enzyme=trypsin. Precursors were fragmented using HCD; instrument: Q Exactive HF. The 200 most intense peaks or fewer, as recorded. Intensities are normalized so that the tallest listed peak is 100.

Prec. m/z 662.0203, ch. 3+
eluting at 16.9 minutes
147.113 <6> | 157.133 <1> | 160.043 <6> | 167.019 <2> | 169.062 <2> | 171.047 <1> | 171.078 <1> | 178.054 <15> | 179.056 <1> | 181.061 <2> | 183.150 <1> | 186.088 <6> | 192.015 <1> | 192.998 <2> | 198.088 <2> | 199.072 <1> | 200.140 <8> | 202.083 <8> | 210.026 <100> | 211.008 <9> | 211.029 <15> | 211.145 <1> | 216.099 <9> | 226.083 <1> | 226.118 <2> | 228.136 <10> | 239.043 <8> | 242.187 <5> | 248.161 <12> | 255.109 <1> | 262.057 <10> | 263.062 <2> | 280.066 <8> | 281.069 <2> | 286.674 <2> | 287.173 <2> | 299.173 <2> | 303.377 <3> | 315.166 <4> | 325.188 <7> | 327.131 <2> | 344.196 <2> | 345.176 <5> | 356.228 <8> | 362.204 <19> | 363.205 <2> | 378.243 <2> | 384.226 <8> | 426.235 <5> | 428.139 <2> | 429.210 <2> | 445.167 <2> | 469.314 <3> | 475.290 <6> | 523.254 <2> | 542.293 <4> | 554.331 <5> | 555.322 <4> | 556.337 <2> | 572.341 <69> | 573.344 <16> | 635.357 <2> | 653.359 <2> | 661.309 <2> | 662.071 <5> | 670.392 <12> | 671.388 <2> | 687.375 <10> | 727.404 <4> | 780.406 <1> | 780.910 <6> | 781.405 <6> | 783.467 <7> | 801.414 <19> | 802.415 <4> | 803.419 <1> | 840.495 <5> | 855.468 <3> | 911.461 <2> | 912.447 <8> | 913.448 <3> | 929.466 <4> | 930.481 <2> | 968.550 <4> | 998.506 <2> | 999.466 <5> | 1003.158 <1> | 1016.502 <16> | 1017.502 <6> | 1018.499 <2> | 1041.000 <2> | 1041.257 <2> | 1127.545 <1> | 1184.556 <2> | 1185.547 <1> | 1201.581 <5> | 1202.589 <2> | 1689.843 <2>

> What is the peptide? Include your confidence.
{"IKNLSNLGQSQNDPLNTK": "99%"}

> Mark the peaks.
147.113: y1+
183.150: internal-PL-CO
186.088: internal-GQ
198.088: internal-QS-H2O
200.140: internal-NL-CO
202.083: internal-SN
211.145: internal-PL
216.099: internal-QS
228.136: internal-NL
242.187: b2+
248.161: y2+
286.674: y5++
299.173: internal-LGQ
315.166: internal-NLS
325.188: internal-PLN
327.131: internal-NDP
344.196: y3-H2O+
345.176: y3-NH3+
356.228: b3+
362.204: y3+
363.205: y3+ 13C
426.235: internal-PLNT
429.210: internal-NLSN
445.167: internal-SQND
469.314: b4+
475.290: y4+
554.331: y5-H2O+
572.341: y5+
573.344: y5+ 13C
653.359: b6-NH3+
670.392: b6+
783.467: b7+
801.414: y7+
802.415: y7+ 13C
803.419: y7+ 13C2
840.495: b8+
911.461: y8-H2O+
912.447: y8-NH3+
913.448: y8-NH3+ 13C
929.466: y8+
968.550: b9+
1016.502: y9+
1017.502: y9+ 13C
1018.499: y9+ 13C2
1184.556: y11-NH3+
1201.581: y11+
1202.589: y11+ 13C